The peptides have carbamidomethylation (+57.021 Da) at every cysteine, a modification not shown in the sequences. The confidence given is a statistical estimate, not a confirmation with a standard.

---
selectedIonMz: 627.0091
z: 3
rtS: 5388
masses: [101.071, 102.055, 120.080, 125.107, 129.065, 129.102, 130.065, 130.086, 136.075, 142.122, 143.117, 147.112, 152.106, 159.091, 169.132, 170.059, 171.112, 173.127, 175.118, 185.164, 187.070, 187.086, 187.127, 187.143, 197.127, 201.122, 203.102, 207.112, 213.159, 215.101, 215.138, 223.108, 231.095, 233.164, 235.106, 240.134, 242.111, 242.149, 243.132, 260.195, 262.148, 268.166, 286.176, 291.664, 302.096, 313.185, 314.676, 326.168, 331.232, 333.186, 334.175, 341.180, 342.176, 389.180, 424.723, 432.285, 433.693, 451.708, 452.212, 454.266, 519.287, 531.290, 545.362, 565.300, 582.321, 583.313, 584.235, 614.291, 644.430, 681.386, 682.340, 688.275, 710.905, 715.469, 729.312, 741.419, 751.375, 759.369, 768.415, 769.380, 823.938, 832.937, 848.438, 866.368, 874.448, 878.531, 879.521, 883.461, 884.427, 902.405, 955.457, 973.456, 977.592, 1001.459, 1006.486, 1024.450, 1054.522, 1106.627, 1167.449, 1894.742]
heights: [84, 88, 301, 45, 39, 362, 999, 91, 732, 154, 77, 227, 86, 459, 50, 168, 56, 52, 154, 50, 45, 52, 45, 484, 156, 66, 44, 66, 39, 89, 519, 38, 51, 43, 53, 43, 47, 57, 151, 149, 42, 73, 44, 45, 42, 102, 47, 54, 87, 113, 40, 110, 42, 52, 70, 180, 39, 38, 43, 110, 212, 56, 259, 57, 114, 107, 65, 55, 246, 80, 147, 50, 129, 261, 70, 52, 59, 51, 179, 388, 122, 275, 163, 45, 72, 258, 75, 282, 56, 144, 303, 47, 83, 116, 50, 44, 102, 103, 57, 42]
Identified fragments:
  147.112 y1
  260.195 y2
  331.232 y3
  432.285 y4
  545.362 y5
  644.430 y6
  715.469 y7
  878.531 y8
  977.592 y9
  1106.627 y10
  710.905 y13++
  768.415 y14++
  832.937 y15++
  883.461 y16++
  215.138 b2
  902.405 b8
  451.708 b8++
  129.102 y1-H2O
  130.086 y1-NH3
  823.938 y15-H2O++
  874.448 y16-H2O++
  197.127 b2-H2O
  326.168 b3-H2O
  187.143 a2
  143.117 int. AV-CO
  171.112 int. AV
  185.164 int. VL-CO
  187.070 int. GE
  203.102 int. TE-CO
  207.112 int. YA-CO
  213.159 int. VL
  231.095 int. TE
  235.106 int. YA
  268.166 int. LTA-H2O
  286.176 int. LTA
  302.096 int. EDG
  334.175 int. VYA
  102.055 imm(E)
  136.075 imm(Y)
  452.212 b8++ iso1
Peptide matches:
  LTEDGEKEVYAVLTALK - 0.99
Chemical formula: C84H139N19O29 | Precursor error: +3.6 ppm | Backbone bonds with an ion: 14 of 16 | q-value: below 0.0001 | Precursor neutral mass: 1878.005 Da | Stretches of unproven order: G5-K7

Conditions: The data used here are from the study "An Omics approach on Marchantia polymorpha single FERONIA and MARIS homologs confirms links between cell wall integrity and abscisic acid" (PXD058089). Species of origin: Marchantia polymorpha. Experimental condition: run type: fraction series; material: thallus with rhizoids; pooled conditions: Tak-1, Tak-2, Mpfer-1, Mpmri-1; extract: strong cation exchange fractionation; fraction: SCX fraction 8. Enzymatic digestion was performed using trypsin. How were the spectra acquired? On Q Exactive Plus, using HCD.